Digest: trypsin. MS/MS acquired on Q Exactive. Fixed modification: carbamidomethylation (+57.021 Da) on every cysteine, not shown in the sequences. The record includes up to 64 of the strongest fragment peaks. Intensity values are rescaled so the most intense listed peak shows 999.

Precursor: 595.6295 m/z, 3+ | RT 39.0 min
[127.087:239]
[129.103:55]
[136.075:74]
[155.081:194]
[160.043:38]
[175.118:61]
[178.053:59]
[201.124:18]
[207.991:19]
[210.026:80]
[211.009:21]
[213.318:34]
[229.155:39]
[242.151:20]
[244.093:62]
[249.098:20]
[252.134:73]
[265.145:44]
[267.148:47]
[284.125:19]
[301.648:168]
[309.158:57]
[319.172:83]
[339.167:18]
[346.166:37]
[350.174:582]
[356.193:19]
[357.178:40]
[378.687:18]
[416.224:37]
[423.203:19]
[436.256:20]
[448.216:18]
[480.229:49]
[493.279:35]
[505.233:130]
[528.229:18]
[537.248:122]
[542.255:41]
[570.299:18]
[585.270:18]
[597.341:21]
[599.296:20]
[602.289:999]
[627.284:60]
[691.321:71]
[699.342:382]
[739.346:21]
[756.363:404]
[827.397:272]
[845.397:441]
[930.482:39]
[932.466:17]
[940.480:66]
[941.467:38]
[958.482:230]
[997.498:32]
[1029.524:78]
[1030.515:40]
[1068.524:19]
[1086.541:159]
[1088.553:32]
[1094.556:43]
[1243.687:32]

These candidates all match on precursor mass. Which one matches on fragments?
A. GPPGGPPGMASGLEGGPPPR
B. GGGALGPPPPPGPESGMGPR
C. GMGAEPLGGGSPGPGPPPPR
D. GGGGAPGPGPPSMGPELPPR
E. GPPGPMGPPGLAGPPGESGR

Select E (GPPGPMGPPGLAGPPGESGR). Counting the matched b and y ions gives 4 for A, 2 for B, 1 for C, 1 for D and 23 for E.

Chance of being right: 98%
Peak assignments:
| m/z | ion |
|---|---|
| 127.087 | a2 |
| 155.081 | b2 |
| 175.118 | y1 |
| 242.151 | internal GLA |
| 252.134 | b3 |
| 284.125 | internal PGE |
| 301.648 | y6^2+ |
| 309.158 | b4 |
| 319.172 | y3 |
| 350.174 | y7^2+ |
| 378.687 | y8^2+ |
| 436.256 | internal PPGLA |
| 448.216 | y4 |
| 480.229 | internal PPGPM |
| 493.279 | internal PPGLAG |
| 505.233 | y5 |
| 537.248 | b6 |
| 602.289 | y6 |
| 691.321 | b8 |
| 699.342 | y7 |
| 756.363 | y8 |
| 827.397 | y9 |
| 845.397 | b10 |
| 930.482 | a11 |
| 940.480 | y10 |
| 958.482 | b11 |
| 997.498 | y11 |
| 1029.524 | b12 |
| 1068.524 | b13-H2O |
| 1086.541 | b13 |
| 1094.556 | y12 |